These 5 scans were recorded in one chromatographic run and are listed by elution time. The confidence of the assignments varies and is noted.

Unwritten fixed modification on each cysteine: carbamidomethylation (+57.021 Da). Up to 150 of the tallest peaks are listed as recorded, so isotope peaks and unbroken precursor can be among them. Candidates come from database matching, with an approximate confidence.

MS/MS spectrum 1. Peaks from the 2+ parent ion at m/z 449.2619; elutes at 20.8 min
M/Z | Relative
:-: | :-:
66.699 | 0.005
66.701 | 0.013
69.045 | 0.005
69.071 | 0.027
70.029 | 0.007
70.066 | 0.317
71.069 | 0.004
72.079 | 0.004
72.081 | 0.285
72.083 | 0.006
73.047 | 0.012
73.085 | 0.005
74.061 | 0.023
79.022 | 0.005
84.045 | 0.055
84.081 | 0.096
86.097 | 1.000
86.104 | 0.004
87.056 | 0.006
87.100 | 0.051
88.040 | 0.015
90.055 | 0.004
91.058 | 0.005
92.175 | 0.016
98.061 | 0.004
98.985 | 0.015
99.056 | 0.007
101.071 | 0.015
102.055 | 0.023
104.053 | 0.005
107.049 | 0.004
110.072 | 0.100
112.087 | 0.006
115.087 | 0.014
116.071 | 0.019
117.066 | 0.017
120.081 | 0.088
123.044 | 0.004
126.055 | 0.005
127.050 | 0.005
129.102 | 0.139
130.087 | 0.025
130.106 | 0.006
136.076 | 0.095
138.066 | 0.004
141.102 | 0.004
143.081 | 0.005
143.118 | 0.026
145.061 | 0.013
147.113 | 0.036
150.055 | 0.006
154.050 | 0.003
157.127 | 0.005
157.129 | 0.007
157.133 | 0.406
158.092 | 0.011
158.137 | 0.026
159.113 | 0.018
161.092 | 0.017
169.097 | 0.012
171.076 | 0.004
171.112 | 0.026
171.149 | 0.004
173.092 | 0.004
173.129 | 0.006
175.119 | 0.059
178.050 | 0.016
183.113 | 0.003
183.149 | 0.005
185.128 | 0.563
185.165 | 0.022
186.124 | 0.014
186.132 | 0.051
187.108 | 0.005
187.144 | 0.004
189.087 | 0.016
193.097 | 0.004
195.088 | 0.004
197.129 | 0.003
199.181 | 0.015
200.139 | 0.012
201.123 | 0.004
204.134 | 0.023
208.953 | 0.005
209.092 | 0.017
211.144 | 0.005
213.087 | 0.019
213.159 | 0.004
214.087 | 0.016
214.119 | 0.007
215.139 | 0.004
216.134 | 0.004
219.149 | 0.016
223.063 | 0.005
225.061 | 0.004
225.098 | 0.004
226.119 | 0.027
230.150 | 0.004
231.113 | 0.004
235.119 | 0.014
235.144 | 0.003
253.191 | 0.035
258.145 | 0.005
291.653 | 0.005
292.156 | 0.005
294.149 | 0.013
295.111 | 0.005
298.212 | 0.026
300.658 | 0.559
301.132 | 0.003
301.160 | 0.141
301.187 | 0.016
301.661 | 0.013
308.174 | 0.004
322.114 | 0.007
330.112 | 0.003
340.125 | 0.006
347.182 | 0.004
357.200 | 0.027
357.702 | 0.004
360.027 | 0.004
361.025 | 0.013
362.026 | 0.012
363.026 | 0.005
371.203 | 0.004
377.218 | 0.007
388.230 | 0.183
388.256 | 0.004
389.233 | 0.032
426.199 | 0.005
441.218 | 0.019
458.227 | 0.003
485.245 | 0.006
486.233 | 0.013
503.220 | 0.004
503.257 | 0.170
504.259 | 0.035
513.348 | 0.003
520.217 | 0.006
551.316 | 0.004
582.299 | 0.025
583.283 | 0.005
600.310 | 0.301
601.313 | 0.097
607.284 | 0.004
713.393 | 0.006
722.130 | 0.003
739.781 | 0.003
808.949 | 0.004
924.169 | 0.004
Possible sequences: no confident match

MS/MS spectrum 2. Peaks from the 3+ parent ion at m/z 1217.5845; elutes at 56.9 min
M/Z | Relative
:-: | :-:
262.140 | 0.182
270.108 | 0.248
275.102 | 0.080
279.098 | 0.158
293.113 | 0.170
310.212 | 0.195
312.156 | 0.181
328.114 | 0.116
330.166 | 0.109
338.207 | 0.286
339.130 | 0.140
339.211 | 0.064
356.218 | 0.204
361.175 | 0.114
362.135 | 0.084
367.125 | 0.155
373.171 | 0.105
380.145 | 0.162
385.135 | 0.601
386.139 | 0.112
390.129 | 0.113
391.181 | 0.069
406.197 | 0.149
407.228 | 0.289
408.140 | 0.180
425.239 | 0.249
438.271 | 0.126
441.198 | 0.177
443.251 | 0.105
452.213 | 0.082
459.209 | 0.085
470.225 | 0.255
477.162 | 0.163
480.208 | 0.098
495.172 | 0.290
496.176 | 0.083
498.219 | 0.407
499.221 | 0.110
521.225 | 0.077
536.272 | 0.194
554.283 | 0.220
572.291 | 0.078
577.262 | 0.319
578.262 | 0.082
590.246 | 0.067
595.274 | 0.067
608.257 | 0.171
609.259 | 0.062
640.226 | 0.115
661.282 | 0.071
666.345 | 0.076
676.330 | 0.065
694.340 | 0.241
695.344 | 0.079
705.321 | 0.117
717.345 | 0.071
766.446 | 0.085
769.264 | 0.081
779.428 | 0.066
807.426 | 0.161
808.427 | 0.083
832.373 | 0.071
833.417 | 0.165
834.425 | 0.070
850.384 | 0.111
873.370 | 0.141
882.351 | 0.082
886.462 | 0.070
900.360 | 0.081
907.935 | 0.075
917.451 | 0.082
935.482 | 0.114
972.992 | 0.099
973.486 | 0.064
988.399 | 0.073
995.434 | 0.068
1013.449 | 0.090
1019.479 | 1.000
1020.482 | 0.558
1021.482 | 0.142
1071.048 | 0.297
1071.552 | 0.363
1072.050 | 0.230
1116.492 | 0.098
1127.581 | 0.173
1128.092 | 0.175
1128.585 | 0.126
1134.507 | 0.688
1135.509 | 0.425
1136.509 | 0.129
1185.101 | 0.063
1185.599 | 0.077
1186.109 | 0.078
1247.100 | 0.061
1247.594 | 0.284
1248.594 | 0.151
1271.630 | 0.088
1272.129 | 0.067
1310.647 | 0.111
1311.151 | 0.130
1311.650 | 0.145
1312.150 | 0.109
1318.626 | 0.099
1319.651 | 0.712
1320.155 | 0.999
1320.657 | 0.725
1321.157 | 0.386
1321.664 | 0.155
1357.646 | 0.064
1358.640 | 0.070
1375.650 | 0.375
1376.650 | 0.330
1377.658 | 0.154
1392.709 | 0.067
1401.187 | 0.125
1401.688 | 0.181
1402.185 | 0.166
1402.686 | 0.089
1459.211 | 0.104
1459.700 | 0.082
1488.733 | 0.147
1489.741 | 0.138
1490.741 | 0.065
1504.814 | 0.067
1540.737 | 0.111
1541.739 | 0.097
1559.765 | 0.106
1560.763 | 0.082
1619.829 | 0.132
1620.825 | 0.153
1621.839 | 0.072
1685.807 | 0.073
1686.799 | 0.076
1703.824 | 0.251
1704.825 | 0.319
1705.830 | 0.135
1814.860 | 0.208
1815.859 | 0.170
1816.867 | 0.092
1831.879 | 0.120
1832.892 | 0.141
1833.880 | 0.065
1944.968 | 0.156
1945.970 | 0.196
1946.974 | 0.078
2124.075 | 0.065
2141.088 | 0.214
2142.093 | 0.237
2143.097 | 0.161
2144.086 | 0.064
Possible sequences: unknown

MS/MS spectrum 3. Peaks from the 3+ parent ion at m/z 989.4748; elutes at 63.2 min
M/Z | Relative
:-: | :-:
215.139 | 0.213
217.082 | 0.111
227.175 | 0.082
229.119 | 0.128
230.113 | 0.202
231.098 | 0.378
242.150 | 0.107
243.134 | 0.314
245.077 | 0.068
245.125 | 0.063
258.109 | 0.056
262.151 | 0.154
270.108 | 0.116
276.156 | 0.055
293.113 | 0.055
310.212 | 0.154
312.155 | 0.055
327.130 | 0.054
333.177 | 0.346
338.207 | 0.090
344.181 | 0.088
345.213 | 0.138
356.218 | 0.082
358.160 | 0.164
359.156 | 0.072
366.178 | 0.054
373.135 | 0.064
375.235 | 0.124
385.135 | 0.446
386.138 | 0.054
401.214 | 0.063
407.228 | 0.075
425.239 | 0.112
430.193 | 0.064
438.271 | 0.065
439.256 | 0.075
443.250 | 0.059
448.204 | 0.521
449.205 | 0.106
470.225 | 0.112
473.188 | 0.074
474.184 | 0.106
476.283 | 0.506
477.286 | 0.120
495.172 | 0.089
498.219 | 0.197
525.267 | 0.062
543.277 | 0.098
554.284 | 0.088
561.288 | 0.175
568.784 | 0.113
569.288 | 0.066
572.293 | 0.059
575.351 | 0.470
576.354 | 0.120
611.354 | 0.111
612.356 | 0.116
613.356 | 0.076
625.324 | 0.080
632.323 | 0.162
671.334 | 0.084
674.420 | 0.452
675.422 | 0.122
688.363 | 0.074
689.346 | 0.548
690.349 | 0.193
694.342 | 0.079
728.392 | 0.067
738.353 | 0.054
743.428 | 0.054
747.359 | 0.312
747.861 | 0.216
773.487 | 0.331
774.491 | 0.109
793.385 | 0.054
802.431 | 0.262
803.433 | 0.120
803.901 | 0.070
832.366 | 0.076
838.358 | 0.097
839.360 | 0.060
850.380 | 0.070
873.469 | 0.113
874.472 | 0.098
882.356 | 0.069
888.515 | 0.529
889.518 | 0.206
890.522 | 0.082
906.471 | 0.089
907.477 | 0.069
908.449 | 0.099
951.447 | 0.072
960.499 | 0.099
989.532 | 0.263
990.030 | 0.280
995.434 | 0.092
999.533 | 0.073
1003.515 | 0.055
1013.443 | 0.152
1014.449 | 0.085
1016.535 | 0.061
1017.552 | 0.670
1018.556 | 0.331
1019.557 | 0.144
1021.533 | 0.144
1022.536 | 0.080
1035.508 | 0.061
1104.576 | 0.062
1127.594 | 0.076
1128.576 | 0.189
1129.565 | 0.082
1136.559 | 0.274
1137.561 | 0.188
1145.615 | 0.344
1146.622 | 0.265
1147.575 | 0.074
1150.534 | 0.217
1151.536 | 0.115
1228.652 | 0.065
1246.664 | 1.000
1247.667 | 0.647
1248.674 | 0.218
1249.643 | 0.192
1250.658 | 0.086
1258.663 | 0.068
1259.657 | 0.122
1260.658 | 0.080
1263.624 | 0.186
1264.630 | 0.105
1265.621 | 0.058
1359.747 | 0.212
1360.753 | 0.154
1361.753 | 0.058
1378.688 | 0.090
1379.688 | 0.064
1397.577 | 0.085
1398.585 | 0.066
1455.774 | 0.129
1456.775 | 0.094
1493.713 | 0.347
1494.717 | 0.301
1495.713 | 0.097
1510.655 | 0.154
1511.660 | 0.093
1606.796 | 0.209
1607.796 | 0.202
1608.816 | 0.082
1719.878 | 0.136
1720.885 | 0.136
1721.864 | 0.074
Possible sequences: not identified

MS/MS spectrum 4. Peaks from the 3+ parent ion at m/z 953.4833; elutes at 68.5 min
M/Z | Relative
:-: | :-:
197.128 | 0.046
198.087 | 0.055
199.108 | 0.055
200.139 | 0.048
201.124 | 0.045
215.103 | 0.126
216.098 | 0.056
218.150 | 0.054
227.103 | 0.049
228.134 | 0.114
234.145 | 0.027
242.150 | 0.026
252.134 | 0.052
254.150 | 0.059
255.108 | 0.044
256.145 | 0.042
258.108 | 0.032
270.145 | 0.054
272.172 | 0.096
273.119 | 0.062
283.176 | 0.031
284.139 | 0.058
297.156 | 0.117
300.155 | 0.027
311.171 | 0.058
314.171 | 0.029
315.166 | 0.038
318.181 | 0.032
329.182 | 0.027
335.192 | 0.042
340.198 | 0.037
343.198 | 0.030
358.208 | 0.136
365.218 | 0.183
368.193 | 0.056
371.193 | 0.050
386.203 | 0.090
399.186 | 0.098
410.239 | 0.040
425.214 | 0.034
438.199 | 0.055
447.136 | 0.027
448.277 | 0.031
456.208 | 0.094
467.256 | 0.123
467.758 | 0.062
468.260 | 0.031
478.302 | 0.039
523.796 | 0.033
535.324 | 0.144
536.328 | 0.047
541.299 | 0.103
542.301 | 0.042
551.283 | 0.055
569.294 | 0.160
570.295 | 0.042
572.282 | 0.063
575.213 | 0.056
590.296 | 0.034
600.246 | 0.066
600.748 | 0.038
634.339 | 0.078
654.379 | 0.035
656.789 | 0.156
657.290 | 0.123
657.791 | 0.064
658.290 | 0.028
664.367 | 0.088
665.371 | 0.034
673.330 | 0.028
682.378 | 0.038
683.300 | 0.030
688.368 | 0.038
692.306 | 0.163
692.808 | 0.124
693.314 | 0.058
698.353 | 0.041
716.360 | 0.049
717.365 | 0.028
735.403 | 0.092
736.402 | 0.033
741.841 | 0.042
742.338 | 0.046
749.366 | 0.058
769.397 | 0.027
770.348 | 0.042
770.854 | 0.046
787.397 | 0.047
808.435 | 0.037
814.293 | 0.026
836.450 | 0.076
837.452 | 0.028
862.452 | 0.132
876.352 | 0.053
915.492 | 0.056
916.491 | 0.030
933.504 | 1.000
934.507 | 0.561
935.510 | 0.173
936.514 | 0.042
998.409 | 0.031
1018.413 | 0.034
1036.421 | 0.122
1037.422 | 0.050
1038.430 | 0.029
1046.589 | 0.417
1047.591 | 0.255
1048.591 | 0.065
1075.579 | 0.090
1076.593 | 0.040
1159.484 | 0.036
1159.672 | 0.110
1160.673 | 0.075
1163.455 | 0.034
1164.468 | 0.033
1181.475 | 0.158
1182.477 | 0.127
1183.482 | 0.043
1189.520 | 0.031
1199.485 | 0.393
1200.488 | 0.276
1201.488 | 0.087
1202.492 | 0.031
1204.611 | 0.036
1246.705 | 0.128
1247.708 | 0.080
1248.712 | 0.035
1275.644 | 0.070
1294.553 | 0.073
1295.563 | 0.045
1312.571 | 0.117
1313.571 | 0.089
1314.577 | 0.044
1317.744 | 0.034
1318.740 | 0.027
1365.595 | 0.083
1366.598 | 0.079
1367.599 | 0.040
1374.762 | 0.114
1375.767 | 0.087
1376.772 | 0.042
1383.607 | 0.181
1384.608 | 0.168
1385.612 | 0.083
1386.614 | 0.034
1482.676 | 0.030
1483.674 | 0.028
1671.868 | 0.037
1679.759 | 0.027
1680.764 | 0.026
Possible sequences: no peptide assigned
A peptide near this m/z would explain some peaks: AGSGIGFTDDDYIAVGASILPTAEGIFAK, 3+, precursor 952.82. Ions: 216.10 is b3, 218.15 is y2, 273.12 is b4, 365.22 is y3, 386.20 is b5, 478.30 is y4, 535.32 is y5, 590.30 is b7, 664.37 is y6, 735.40 is y7, 836.45 is y8, 933.50 is y9, 1036.42 is b11, 1046.59 is y10, 1159.67 is y11, 1199.49 is b12, 1246.71 is y12, 1312.57 is b13, 1317.74 is y13, 1374.76 is y14, 1383.61 is b14, 1482.68 is b15

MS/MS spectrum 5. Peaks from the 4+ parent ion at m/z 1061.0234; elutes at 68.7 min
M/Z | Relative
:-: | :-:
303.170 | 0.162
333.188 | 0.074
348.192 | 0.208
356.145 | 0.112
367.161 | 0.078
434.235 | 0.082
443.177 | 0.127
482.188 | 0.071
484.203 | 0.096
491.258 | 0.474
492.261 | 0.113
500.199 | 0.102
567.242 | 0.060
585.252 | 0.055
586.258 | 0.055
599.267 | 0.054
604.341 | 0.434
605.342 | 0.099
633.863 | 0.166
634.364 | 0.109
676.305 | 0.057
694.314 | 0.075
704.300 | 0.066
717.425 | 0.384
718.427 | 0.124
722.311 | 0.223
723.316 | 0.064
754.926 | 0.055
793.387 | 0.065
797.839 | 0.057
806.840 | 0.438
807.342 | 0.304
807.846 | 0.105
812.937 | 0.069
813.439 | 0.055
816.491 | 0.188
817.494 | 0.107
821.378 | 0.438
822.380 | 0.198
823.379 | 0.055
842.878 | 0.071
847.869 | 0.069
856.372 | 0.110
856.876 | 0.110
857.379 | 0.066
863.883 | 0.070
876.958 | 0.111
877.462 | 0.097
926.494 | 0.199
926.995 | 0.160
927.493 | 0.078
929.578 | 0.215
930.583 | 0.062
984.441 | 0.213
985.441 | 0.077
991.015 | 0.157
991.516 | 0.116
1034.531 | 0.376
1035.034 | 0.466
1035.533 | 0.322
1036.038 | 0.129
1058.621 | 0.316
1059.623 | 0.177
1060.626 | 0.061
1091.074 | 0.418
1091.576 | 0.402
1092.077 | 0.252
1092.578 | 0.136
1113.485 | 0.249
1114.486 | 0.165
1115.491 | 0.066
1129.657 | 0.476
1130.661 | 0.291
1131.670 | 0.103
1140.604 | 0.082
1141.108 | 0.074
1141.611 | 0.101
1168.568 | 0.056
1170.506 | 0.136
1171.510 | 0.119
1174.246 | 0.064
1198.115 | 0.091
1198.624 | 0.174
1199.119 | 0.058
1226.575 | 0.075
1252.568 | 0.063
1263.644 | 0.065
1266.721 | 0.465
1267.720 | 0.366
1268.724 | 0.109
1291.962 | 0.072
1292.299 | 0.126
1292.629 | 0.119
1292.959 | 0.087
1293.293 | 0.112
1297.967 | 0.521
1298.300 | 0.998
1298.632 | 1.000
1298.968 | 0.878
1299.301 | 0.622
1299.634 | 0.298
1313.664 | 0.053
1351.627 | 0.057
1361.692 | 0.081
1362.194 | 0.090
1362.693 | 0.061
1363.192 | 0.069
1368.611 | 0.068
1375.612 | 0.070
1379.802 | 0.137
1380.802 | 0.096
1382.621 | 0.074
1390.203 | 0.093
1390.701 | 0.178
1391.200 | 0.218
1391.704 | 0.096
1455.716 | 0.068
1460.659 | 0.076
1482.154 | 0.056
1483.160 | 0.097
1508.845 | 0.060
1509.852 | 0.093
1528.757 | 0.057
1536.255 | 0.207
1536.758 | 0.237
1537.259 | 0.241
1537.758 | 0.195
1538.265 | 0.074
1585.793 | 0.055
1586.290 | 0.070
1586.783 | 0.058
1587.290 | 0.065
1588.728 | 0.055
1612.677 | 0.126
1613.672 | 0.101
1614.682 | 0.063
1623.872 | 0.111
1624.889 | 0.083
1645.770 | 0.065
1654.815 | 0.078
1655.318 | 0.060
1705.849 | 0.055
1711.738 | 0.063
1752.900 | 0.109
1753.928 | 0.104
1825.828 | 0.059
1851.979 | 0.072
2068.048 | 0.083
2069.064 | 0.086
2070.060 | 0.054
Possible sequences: no confident match

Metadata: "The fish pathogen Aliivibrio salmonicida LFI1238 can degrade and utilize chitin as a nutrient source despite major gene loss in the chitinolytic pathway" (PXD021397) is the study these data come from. Taxon: Aliivibrio salmonicida LFI1238. Recorded for this sample: strain: LFI1238; medium: minimal medium with 1% beta-chitin as sole carbon source; time: mid-exponential phase. Digestion protease: trypsin. MS2 spectra: HCD, acquired on Q Exactive.